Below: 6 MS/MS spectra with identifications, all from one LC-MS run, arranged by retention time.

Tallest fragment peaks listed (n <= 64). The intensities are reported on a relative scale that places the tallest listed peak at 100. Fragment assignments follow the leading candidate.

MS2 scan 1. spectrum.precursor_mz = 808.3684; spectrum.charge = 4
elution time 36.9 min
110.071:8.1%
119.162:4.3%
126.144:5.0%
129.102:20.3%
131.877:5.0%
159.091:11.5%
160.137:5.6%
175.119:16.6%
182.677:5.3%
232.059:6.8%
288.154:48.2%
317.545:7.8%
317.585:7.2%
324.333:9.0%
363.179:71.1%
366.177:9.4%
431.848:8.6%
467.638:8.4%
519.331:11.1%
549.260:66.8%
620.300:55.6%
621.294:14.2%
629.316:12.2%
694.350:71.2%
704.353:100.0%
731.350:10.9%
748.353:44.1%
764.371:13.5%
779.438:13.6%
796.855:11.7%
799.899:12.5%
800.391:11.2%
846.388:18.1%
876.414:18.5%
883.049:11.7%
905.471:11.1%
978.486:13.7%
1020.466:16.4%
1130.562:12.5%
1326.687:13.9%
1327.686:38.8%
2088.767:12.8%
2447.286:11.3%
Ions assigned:
175.119 → y1
363.179 → y3
549.260 → y4
620.300 → y5
748.353 → y6
876.414 → y7
1020.466 → y9
288.154 → internal VST
110.071 → immonium H
159.091 → immonium W
Best candidate: (carb)-AC(cam)ATKPEELSVHNNVSTQSNGSQQAWGMR
Reliability: highly likely, 90%
Molecular formula: C131H208N44O48S2
From protein: Band 4.1-like protein 5 (EPB41L5, Q9HCM4)
Species: Homo sapiens

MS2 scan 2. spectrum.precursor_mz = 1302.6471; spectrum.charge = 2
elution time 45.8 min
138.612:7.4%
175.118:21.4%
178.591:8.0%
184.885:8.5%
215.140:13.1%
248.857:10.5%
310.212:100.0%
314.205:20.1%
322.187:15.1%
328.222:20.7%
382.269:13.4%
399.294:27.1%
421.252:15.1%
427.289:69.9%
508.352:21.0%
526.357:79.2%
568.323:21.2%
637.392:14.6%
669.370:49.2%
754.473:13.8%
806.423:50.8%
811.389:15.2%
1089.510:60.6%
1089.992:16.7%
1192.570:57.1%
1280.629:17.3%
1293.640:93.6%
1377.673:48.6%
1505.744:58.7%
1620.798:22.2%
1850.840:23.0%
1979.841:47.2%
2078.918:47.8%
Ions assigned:
175.118 → y1
322.187 → y2
421.252 → y3
568.323 → y4
669.370 → y5
806.423 → y6
1192.570 → y9
1377.673 → y11
1505.744 → y12
1620.798 → y13
1850.840 → y15
1979.841 → y16
2078.918 → y17
1089.510 → y18(2+)
215.140 → b2
328.222 → b3
427.289 → b4
526.357 → b5
754.473 → b7
310.212 → b3-H2O
508.352 → b5-H2O
399.294 → a4
1293.640 → p-H2O(2+)
314.205 → internal TLV
Best candidate: LTLVVVEDDDQGKEQEHTFVFR
Reliability: almost certain, 99%
Molecular formula: C115H178N30O39
From protein: Band 4.1-like protein 5 (EPB41L5, Q9HCM4)
Species: Homo sapiens

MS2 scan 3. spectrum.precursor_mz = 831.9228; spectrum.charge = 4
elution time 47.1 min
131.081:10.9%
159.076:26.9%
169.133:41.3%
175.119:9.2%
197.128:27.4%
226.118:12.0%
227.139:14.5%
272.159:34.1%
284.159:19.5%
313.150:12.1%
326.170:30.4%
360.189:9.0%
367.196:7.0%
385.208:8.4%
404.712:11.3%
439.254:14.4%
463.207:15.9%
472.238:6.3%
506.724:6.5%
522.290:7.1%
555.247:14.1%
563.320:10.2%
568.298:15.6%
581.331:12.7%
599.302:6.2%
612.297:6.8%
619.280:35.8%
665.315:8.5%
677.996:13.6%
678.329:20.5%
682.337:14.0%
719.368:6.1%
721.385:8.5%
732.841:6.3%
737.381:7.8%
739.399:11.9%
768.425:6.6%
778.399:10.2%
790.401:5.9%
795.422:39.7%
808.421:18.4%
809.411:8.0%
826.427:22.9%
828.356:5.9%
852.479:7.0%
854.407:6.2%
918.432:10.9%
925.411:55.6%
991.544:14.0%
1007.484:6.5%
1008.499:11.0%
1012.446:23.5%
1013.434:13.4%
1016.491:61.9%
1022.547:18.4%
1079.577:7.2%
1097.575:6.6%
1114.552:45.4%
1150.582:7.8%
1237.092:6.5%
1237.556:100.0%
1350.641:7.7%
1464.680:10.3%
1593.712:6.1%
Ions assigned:
175.119 → y1
828.356 → y7
925.411 → y8
463.207 → y8(2+)
1012.446 → y9
506.724 → y9(2+)
1237.556 → y11
619.280 → y11(2+)
1350.641 → y12
1464.680 → y13
732.841 → y13(2+)
1593.712 → y14
918.432 → y16(2+)
1016.491 → y18(2+)
677.996 → y18(3+)
1114.552 → y20(2+)
1237.092 → y23(2+)
159.076 → b2
272.159 → b3
739.399 → b8
852.479 → b9
1097.575 → b12
1007.484 → y18-H2O(2+)
721.385 → b8-H2O
1079.577 → b12-H2O
131.081 → a2
169.133 → internal PV-CO
197.128 → internal PV
226.118 → internal PQ
284.159 → internal PVS
313.150 → internal PQS
326.170 → internal PVE
385.208 → internal SPSI
439.254 → internal PVEI
472.238 → internal PSISS
522.290 → internal PVPVE
568.298 → internal PVEIE
581.331 → internal PVSPSI
682.337 → internal PVEIEN
678.329 → y18(3+)+i
Best candidate: SALPVSPSISSAPVPVEIENLPQSPGTDQHDR
Reliability: highly likely, 90%
Molecular formula: C143H230N40O51
From protein: Band 4.1-like protein 5 (EPB41L5, Q9HCM4)
Species: Homo sapiens

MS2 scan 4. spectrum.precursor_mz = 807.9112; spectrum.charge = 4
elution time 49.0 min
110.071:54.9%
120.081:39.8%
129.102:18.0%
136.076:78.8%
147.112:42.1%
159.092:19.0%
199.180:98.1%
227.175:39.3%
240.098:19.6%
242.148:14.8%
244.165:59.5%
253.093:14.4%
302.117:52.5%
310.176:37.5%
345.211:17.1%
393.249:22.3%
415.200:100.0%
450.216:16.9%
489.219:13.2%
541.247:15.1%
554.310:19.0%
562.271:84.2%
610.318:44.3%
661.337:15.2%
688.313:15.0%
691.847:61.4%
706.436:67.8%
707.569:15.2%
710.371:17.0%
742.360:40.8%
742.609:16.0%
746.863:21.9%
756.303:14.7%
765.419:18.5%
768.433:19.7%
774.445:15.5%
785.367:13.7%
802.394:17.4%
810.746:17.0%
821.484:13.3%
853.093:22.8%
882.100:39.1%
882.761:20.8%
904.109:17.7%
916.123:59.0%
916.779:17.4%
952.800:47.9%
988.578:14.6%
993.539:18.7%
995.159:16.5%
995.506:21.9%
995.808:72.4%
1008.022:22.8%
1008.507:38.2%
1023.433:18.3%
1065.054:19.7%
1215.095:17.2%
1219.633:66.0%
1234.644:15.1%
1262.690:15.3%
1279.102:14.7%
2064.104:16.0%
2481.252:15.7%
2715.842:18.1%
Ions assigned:
147.112 → y1
244.165 → y2
345.211 → y3
774.445 → y7
988.578 → y9
1262.690 → y11
1008.022 → y17(2+)
1215.095 → y20(2+)
853.093 → y22(3+)
882.100 → y23(3+)
227.175 → b2
995.506 → b26(3+)
129.102 → y1-H2O
554.310 → y10-H2O(2+)
765.419 → y13-H2O(2+)
710.371 → b7-H2O
199.180 → a2
415.200 → internal DWL
110.071 → immonium H
159.092 → immonium W
Best candidate: LLQQTSGADWLNDTHWVHHTITNLTTPK isolated at M+1
Reliability: highly likely, 85%
Next best: something unlisted (less likely, 15%)
Molecular formula: C144H219N41O44
From protein: Histone-lysine N-methyltransferase SETD1A (SETD1A, O15047)
Species: Homo sapiens

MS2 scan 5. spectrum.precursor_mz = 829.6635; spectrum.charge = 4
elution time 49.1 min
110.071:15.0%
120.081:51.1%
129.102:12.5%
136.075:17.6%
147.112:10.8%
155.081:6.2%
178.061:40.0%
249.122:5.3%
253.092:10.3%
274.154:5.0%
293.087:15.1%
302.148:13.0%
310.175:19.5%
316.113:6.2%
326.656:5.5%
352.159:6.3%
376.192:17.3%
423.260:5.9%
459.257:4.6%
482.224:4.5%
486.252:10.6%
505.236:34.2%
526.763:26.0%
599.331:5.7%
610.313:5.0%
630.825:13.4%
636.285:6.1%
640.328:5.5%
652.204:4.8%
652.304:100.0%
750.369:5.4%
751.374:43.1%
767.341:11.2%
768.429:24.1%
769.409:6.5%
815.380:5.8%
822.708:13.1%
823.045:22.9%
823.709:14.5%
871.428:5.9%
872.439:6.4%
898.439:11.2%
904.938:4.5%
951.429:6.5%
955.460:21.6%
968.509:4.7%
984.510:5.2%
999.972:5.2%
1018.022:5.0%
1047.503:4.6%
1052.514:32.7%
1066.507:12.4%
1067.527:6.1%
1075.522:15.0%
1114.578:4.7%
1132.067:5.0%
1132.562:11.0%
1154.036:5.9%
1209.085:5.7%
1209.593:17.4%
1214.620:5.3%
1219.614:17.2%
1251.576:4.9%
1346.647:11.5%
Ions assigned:
376.192 → y3
505.236 → y4
652.304 → y5
326.656 → y5(2+)
751.374 → y6
898.439 → y7
955.460 → y8
1052.514 → y9
526.763 → y9(2+)
968.509 → y17(2+)
316.113 → b3
750.369 → b7
1251.576 → b12
1018.022 → b19(2+)
1075.522 → b20(2+)
1132.067 → b21(2+)
1209.085 → b23(2+)
1047.503 → b29(3+)
482.224 → b5-H2O
767.341 → b15-H2O(2+)
1066.507 → b20-H2O(2+)
155.081 → internal PG
302.148 → internal PGF
486.252 → internal LKED
110.071 → immonium H
120.081 → immonium F
1132.562 → b21(2+)+i
1209.593 → b23(2+)+i
Best candidate: EGEIAIHNSDGQQATILKEDLPGFVFESNR isolated at M+1
Reliability: highly likely, 90%
Molecular formula: C144H224N40O50
From protein: E3 ubiquitin-protein ligase HECTD1 (HECTD1, Q9ULT8)
Species: Homo sapiens

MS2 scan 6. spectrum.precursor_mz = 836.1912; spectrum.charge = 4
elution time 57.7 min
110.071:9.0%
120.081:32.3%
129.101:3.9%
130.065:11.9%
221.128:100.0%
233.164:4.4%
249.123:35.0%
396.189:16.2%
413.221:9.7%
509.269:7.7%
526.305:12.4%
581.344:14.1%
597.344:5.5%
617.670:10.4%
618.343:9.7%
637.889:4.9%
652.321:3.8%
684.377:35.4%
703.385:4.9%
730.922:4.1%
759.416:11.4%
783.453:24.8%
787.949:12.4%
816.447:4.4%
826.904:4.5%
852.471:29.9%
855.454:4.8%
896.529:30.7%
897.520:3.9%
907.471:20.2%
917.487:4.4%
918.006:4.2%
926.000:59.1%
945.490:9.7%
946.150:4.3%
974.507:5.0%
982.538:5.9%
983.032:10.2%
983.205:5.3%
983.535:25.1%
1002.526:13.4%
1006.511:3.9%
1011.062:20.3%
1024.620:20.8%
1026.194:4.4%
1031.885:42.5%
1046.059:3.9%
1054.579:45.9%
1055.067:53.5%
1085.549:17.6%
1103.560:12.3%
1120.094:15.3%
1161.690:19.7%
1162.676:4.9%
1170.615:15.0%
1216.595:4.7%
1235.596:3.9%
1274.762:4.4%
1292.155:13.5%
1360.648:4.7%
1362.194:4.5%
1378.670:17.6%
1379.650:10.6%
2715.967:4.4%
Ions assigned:
413.221 → y3
526.305 → y4
597.344 → y5
684.377 → y6
783.453 → y7
896.529 → y8
1024.620 → y9
1161.690 → y10
581.344 → y10(2+)
1274.762 → y11
637.889 → y11(2+)
730.922 → y12(2+)
787.949 → y13(2+)
852.471 → y14(2+)
926.000 → y15(2+)
617.670 → y15(3+)
982.538 → y16(2+)
1011.062 → y17(2+)
1054.579 → y18(2+)
703.385 → y18(3+)
1120.094 → y19(2+)
1170.615 → y20(2+)
1292.155 → y22(2+)
907.471 → y23(3+)
1031.885 → y26(3+)
249.123 → b2
396.189 → b3
509.269 → b4
759.416 → b6
816.447 → b7
1002.526 → b8
1103.560 → b9
1378.670 → b12
917.487 → y15-NH3(2+)
1046.059 → y18-NH3(2+)
1085.549 → b9-H2O
1216.595 → b10-H2O
652.321 → b11-H2O(2+)
1360.648 → b12-H2O
221.128 → a2
110.071 → immonium H
120.081 → immonium F
983.032 → y16(2+)+i
Best candidate: TFFIIHGWTMSGIFENWLHKLVSALHTR
Reliability: almost certain, 99%
Molecular formula: C159H233N41O37S
From protein: Endothelial lipase (LIPG, Q9Y5X9)
Species: Homo sapiens

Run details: The sample derives from Homo sapiens. Proteins were cut into peptides with trypsin. Fragmentation was done with HCD.